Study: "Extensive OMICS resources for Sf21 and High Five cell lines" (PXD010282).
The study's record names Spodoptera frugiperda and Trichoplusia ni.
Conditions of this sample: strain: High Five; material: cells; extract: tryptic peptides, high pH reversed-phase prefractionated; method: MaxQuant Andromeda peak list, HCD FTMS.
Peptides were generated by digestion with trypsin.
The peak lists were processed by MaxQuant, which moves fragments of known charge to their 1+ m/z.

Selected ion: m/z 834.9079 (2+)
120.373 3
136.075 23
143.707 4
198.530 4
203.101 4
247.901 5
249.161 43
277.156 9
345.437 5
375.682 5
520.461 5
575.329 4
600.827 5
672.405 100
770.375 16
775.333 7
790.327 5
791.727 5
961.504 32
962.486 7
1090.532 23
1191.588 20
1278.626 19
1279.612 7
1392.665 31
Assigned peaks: y6 (672.41), y9 (961.50), y10 (1090.53), y11 (1191.59), y12 (1278.63), y13 (1392.67), b2 (277.16), a2 (249.16), immonium Y (136.08)
Peptide call: YINSTESSDPSSIIR
Assignment confidence: probable, 90%
Alternative assignments: nothing close
Modifications: none
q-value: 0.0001
From protein: JmjC domain-containing protein 5 (LOC113502402, A0A7E5WGD0)
Protein positions: 39-53
Observed mass: 1667.801 Da
Order taken from the database: Y1-I2, S7-D9, P10-R15